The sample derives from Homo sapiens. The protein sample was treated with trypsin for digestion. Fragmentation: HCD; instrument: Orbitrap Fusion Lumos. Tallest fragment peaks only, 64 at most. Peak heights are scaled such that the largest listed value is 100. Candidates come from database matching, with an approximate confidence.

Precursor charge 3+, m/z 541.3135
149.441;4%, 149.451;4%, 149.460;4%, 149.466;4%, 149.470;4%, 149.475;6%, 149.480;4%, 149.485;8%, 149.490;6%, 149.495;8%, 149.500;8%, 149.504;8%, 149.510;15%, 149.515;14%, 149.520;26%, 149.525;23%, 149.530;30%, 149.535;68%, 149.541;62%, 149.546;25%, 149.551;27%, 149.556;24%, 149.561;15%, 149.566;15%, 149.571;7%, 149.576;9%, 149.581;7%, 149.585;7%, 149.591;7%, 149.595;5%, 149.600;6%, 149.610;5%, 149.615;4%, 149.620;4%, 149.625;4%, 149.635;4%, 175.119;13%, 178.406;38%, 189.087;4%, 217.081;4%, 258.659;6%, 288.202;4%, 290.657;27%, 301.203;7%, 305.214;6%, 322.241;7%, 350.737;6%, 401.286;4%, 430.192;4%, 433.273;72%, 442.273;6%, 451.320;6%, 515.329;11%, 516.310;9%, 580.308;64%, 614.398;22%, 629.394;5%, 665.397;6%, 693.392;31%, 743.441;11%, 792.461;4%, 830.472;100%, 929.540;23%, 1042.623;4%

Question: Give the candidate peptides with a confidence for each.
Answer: [+304.2071]-QM[+15.9949]LVSEVNLLR
Confidence in the match: 99%

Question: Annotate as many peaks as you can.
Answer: 175.119 y1, 288.202 y2, 401.286 y3, 515.329 y4, 614.398 y5, 743.441 y6, 830.472 y7, 929.540 y8, 1042.623 y9, 433.273 b1, 580.308 b2, 693.392 b3, 792.461 b4, 516.310 b2-CH4SO, 629.394 b3-CH4SO, 665.397 a3, 430.192 internal SEVN, 305.214 intact tag

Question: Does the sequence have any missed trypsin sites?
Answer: There are none.

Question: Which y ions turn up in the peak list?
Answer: y1, y2, y3, y4, y5, y6, y7, y8 and y9.

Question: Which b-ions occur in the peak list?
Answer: b1, b2, b3 and b4.